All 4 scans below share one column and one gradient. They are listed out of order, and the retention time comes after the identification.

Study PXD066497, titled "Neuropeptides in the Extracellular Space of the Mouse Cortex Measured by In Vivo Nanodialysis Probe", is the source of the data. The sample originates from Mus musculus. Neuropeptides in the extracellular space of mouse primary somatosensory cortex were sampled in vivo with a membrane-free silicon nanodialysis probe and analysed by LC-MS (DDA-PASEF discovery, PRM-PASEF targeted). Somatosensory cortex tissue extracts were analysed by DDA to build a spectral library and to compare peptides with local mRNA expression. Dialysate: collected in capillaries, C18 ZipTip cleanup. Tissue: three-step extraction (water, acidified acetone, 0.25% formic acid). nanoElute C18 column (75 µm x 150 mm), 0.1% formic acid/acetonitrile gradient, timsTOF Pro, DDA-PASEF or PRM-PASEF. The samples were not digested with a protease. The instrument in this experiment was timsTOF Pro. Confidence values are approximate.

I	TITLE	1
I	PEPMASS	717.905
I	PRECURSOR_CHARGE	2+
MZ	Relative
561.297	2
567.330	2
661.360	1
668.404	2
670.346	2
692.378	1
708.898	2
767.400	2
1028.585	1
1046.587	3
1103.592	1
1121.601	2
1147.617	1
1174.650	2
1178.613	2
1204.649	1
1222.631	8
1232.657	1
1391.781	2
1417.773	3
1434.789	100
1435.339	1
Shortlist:
1. IVTPRTPPPSQGKG	0.99
Ion assignments: 561.297 [y11^2+], 661.360 [y13^2+], 668.404 [b6], 670.346 [y7], 708.898 [parent-H2O^2+], 767.400 [y8], 1028.585 [b10-H2O], 1046.587 [b10], 1103.592 [y11-H2O], 1121.601 [y11], 1174.650 [b11], 1434.789 [parent]
Eluted at 7.6 min

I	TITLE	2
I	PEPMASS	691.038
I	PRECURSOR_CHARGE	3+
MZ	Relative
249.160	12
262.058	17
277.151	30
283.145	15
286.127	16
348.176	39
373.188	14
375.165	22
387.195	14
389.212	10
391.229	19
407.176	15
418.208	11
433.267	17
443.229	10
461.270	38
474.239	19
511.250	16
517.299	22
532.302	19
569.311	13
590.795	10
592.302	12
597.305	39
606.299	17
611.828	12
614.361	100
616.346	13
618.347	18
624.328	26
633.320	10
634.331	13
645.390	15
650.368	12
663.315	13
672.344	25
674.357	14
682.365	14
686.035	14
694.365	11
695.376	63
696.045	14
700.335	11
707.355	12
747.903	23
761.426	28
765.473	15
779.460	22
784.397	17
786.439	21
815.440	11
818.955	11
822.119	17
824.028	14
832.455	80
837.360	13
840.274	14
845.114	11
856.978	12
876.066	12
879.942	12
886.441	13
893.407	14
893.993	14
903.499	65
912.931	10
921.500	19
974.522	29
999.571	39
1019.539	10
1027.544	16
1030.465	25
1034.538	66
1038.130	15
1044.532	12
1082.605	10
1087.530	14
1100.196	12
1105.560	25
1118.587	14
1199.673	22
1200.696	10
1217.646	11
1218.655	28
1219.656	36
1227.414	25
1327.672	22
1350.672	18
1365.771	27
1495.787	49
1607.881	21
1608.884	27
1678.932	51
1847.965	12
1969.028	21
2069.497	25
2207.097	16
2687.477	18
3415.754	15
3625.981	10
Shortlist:
1. GTAYAIYLLAMAAFPKKQN	0.99
Ion assignments: 375.165 [b4-H2O], 389.212 [y3], 461.270 [AIYL internal], 511.250 [YAIY internal], 517.299 [y4], 614.361 [y5], 747.903 [y13^2+], 761.426 [y6], 815.440 [y7-NH3], 832.455 [y7], 903.499 [y8], 921.500 [y16^2+], 1019.539 [b10-H2O], 1034.538 [y9], 1105.560 [y10], 1218.655 [y11], 1219.656 [y11 13C], 1607.881 [y14], 1608.884 [y14 13C], 1678.932 [y15]
Eluted at 25.5 min

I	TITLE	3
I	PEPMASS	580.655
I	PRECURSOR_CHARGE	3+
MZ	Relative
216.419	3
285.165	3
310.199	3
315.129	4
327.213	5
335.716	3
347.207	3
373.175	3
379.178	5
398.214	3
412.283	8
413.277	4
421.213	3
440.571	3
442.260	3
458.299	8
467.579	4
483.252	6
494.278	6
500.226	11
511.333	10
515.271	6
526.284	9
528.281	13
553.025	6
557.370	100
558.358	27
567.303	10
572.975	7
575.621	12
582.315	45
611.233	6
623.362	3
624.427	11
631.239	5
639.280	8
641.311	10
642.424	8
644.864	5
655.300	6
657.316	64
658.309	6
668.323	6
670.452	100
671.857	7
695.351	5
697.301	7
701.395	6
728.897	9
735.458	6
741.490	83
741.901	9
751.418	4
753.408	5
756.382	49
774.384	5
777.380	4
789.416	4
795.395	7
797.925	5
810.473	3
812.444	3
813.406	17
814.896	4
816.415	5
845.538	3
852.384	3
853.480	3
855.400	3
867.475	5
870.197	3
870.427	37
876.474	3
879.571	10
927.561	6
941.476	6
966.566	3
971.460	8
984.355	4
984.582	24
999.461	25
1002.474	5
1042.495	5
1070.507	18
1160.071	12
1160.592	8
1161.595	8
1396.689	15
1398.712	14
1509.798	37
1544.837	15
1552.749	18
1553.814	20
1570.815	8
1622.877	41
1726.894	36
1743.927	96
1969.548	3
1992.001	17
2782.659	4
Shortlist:
1. KVNADEVGGEALGRLLV	0.99
Ion assignments: 315.129 [GGEA internal], 327.213 [y6-NH3^2+], 528.281 [b5], 557.370 [y5], 657.316 [b6], 670.452 [y6], 741.490 [y7], 756.382 [b7], 795.395 [b8-H2O], 797.925 [y16-NH3^2+], 813.406 [b8], 870.427 [b9], 927.561 [y9], 966.566 [y10-H2O], 984.582 [y10], 999.461 [b10], 1070.507 [b11], 1396.689 [b14], 1509.798 [b15], 1622.877 [b16]
Eluted at 18.4 min

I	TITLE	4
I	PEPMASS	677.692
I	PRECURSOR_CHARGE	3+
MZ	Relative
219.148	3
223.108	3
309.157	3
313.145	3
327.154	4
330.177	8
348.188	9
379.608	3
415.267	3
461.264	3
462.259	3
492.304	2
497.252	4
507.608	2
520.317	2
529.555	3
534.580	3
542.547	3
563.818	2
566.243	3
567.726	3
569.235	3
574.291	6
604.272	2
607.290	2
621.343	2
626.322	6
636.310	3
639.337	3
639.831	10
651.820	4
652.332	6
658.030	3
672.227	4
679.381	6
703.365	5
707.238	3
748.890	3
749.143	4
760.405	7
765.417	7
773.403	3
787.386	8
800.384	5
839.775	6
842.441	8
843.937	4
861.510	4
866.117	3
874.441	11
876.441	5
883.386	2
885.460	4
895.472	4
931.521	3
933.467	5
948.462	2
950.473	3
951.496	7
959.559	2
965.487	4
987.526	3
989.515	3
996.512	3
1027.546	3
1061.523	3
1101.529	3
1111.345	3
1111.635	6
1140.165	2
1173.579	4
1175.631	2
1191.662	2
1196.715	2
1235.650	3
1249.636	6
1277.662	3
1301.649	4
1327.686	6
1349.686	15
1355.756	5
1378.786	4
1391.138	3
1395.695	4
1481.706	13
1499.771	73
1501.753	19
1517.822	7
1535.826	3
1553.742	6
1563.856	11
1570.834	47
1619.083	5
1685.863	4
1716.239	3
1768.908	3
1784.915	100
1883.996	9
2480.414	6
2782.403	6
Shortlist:
1. FVTLAPTQWLDGKHTIFG	0.99
Ion assignments: 219.148 [a2], 223.108 [y2], 330.177 [b3-H2O], 348.188 [b3], 574.291 [y5], 842.441 [y15^2+], 874.441 [y8], 987.526 [y9], 1301.649 [y11], 1499.771 [y13], 1784.915 [y16], 1883.996 [y17]
Eluted at 23.6 min